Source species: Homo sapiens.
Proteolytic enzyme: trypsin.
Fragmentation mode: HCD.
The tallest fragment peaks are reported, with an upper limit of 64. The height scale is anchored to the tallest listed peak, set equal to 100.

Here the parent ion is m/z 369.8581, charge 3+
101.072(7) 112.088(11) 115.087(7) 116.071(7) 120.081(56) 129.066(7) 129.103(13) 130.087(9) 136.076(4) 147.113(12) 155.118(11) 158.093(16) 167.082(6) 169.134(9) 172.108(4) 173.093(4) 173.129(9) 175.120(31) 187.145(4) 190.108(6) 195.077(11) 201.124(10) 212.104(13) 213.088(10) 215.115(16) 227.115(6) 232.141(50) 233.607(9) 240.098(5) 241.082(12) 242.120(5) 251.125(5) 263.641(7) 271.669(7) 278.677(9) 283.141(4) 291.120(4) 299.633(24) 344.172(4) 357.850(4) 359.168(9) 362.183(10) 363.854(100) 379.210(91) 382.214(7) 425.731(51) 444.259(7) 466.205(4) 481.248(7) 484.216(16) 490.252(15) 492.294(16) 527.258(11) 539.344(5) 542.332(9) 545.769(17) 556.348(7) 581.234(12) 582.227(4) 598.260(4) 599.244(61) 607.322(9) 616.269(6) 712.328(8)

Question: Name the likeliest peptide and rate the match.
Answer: {"QESRDIFGR": "99%"}

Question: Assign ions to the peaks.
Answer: 101.07 a1, 112.09 immonium R-NH3, 120.08 immonium F, 158.09 y1-NH3, 175.12 y1, 190.11 y3^2, 215.12 y2-NH3, 232.14 y2, 240.10 b2-H2O, 241.08 b2-NH3, 242.12 b4-H2O^2, 251.13 b4^2, 299.63 b5-H2O^2, 359.17 int SRD, 362.18 y3-NH3, 363.85 p-H2O^3, 379.21 y3, 382.21 y6^2, 425.73 y7^2, 481.25 y8-H2O^2, 484.22 b4-NH3, 490.25 y8^2, 492.29 y4, 598.26 b5-H2O, 599.24 b5-NH3, 607.32 y5, 616.27 b5, 712.33 b6-NH3

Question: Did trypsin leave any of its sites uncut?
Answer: It contains 1, located after R4.

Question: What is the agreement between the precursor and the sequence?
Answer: Expected m/z 369.8562; deviation +5.0 ppm.

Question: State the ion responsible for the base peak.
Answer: m/z 363.854 = p-H2O^3; the whole peptide after loss of water.

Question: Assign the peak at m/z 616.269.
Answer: The signal at m/z 616.269 corresponds to b5, namely the first 5 residues (QESRD), charge 1+.